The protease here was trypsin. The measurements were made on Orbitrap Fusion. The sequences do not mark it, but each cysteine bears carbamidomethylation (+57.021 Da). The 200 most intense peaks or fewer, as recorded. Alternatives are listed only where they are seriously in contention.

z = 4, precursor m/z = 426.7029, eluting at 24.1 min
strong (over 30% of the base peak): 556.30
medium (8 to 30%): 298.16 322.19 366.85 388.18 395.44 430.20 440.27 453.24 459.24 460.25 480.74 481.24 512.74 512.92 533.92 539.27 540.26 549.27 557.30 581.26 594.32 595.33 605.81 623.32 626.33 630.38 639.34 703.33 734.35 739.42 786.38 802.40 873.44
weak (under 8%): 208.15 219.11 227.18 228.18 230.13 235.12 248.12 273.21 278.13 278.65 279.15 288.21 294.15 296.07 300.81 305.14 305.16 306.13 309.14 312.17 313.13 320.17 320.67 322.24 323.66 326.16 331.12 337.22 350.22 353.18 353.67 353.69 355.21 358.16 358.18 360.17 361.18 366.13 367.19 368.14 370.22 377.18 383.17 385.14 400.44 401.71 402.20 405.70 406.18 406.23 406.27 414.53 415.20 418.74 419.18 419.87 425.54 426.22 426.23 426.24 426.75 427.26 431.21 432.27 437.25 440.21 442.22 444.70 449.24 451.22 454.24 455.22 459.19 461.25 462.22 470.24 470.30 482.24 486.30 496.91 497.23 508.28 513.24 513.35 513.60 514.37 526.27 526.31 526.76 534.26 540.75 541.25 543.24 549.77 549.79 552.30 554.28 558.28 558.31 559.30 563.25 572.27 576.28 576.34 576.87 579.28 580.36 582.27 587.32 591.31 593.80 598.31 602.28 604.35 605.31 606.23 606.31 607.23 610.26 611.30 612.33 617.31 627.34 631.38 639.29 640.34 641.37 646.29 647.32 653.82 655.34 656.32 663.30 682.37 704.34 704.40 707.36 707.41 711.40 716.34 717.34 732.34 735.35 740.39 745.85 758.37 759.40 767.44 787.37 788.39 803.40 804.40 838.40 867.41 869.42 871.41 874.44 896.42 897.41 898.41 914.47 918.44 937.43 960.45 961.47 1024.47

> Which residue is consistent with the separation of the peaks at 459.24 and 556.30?
The gap is 97.06, which matches proline (P), residue mass 97.05.

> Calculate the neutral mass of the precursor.
The neutral mass is 1702.782 Da, from (m/z − 1.00728) × 4.

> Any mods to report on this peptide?
Yes, it bears oxidation on M10.

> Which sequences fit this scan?
SQDVLHSAYM[Oxidation]PHFR, probability 99%

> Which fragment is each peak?
278.65 y4++, 305.16 y2-NH3, 322.19 y2, 331.12 b3, 350.22 int(VLH), 430.20 b4, 431.21 b4 isotope, 437.25 int(VLHS), 442.22 y3-NH3, 459.24 y3, 480.74 y8-CH4SO++, 496.91 y12+++, 512.74 y8++, 539.27 y4-NH3, 549.27 y9-CH4SO++, 549.77 y9-CH4SO++ isotope, 556.30 y4, 557.30 y4 isotope, 572.27 y9-H2O++, 581.26 y9++, 639.34 y5-CH4SO, 640.34 y5-CH4SO isotope, 663.30 b6-NH3, 703.33 y5, 704.34 y5 isotope, 802.40 y6-CH4SO, 803.40 y6-CH4SO isotope, 838.40 b8, 873.44 y7-CH4SO, 874.44 y7-CH4SO isotope, 937.43 y7, 1024.47 y8

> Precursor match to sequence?
Calculated m/z: 426.7044; error: -3.6 ppm.

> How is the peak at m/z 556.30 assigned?
The annotation at m/z 556.30 is y4, which stands for the last 4 residues (PHFR), charge 1+.

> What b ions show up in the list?
b3, b4 and b8.

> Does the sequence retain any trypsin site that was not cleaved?
No missed sites.